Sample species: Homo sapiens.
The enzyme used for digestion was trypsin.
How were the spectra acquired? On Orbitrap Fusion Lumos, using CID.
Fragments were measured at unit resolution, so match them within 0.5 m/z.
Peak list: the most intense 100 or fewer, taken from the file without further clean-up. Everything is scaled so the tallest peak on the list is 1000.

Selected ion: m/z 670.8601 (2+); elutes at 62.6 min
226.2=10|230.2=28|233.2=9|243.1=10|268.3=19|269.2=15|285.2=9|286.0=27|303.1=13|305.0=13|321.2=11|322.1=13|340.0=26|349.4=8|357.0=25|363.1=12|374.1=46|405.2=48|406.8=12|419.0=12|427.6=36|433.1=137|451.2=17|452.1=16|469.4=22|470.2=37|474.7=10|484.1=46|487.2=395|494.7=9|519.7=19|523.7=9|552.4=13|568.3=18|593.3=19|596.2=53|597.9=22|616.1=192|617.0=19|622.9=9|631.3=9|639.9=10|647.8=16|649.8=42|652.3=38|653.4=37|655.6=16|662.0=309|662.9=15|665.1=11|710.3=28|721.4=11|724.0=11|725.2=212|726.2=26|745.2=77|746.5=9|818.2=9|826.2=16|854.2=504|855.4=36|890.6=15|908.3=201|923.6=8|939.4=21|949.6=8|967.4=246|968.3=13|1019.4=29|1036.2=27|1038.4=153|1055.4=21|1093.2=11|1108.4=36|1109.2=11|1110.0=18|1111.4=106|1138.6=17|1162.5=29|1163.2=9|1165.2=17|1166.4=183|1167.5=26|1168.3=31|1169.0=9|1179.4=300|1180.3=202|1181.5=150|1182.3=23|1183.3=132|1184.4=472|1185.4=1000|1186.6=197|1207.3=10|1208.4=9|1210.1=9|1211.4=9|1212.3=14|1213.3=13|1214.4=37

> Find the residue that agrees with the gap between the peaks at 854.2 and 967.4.
The gap is 113.2, which matches leucine or isoleucine (L/I), residue mass 113.1.

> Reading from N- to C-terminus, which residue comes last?
Arginine [R].

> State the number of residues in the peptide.
A total of 8 residues.

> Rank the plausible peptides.
[TMTpro]-QYEEIAQR
Posterior probability: 0.99
Could also be: n/a

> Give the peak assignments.
y3 374.1, y4 487.2, y5 616.1, y6 745.2, y7 908.3, b1 433.1, b2 596.2, b3 725.2, b4 854.2, b5 967.4, b6 1038.4, b7 1166.4, y2-NH3 286.0, y3-NH3 357.0, y4-NH3 470.2, a1 405.2, a5 939.4, p-H2O(2+) 662.0, y5 13C 617.0, b3 13C 726.2, b4 13C 855.4, b5 13C 968.3, b7 13C 1167.5

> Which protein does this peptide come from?
Keratin, type II cytoskeletal 6A (KRT6A, P02538), residues 340 to 347 (not unique: other genes encoding it, 5).

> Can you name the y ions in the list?
y3, y4, y5, y6 and y7.